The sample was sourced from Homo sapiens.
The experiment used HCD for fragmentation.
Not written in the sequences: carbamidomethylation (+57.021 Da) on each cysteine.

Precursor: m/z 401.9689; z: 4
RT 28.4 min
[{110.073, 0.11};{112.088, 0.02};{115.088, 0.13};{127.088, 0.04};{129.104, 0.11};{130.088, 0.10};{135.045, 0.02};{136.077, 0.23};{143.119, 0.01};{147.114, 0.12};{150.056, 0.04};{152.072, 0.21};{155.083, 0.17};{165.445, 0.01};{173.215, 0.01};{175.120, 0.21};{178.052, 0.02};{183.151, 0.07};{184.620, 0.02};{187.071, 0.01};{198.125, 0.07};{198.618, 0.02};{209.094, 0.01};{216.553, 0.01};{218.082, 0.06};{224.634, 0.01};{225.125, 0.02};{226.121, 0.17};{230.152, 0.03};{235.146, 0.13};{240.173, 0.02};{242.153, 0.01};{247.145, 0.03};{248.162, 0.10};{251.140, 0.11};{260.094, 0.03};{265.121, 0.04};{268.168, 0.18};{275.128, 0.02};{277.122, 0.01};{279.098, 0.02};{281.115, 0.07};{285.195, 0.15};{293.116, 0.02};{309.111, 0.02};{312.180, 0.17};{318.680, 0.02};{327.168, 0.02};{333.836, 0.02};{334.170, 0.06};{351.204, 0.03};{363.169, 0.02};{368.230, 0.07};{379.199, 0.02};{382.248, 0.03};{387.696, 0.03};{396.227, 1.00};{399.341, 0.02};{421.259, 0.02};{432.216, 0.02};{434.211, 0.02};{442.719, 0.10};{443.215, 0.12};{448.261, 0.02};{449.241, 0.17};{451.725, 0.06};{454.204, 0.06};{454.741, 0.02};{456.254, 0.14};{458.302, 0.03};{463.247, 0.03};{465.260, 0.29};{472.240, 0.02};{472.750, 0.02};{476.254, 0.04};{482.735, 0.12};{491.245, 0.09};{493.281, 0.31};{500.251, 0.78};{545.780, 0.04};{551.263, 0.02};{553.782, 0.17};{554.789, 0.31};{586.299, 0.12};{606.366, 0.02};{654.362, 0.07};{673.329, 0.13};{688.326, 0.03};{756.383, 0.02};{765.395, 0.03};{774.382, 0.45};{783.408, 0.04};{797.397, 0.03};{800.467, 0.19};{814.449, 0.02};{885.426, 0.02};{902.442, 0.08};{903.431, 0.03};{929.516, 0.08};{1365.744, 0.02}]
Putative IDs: {"PGLQPLPQTSHHHR": "99%"}
Mods: none; Calculated mass: 1603.8332 Da; Precursor error: +8.3 ppm; Backbone bonds with an ion: 12 of 13; From protein: Insulin-like 3 (INSL3, P51460); Position in protein: 89-102; Measured neutral mass: 1603.846 Da; Residues whose order the peaks leave open: P1-G2
Ions assigned: {"y1": 175.12, "y2": 312.18, "y3": 449.24, "y3 2+": 225.13, "y4": 586.30, "y5": 673.33, "y6": 774.38, "y6 2+": 387.70, "y7": 902.44, "y7 2+": 451.73, "y8 2+": 500.25, "y8 3+": 333.84, "b2": 155.08, "b3": 268.17, "b4": 396.23, "b5": 493.28, "b6": 606.37, "y3-NH3": 432.22, "y7-H2O 2+": 442.72, "y7-NH3 2+": 443.22, "y8-H2O 2+": 491.25, "b4-NH3": 379.20, "b5-NH3": 476.25, "b8-NH3": 814.45, "a2": 127.09, "a3": 240.17, "a4": 368.23, "int QP-CO": 198.13, "int QP": 226.12, "int LQ": 242.15, "int HH": 275.13, "int PQT": 327.17, "int PQTSH": 551.26, "int PQTSHH": 688.33, "imm. H": 110.07, "imm. R-NH3": 112.09}